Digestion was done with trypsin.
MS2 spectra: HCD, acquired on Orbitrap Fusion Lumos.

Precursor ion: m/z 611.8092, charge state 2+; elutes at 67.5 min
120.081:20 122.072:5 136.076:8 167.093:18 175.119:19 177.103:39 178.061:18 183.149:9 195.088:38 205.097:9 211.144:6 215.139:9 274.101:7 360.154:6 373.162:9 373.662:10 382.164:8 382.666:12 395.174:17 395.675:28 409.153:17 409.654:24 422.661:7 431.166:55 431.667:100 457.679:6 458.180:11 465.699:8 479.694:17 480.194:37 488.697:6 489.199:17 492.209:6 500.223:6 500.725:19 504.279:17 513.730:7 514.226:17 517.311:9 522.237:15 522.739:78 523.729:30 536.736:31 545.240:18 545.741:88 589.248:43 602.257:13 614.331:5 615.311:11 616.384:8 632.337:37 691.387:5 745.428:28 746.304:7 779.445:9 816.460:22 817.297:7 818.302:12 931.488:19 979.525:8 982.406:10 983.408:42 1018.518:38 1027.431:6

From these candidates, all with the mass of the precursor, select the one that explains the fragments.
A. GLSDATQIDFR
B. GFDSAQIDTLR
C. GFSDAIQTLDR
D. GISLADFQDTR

Answer: C
Looking at matched b and y ions, we get 1 for A, 6 for B, 8 for C and 1 for D.

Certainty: very strong, 99%
Annotated peaks: y1 = 175.119, y4 = 504.279, y5 = 632.337, y6 = 745.428, y7 = 816.460, y8 = 931.488, y9 = 1018.518, b2 = 205.097, y5-H2O = 614.331, y5-NH3 = 615.311, a2 = 177.103, imm F = 120.081